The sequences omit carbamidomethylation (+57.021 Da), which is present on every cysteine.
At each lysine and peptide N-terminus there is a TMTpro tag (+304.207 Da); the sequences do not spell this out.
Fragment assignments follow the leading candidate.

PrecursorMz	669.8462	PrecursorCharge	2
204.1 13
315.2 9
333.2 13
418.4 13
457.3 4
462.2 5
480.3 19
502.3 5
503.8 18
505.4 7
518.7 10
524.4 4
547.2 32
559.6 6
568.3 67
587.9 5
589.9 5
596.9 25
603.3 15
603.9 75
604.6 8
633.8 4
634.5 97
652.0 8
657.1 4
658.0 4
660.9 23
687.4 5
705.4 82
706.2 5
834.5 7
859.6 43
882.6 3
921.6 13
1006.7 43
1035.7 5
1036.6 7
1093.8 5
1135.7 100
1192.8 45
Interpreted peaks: [(204.1, "y2+"), (333.2, "y3+"), (480.3, "y4+"), (705.4, "y6+"), (834.5, "y7+"), (921.6, "y8+"), (418.4, "b1+"), (505.4, "b2+"), (634.5, "b3+"), (859.6, "b5+"), (1006.7, "b6+"), (1135.7, "b7+"), (1192.8, "b8+"), (315.2, "y3-H2O+"), (462.2, "y4-H2O+"), (687.4, "y6-H2O+"), (660.9, "parent-H2O++"), (706.2, "y6+ iso1")]
ID: LSEPQFEGQ [secure, 99%]
Modified residues: only the fixed ones
Calculated mass: 1337.6788 Da
Precursor mass error: -0.7 ppm
Explained intensity: 63%
Backbone bonds with an ion: 7 of 8
Observed mass: 1337.678 Da
Specificity: one end was not made by the enzyme
Order taken from the database: P4-Q5

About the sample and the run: Sampled organism(s): Streptomyces venezuelae. The digest was prepared with trypsin. Recorded with CID fragmentation (instrument: Orbitrap Eclipse). Fragment tolerance: 0.5 m/z.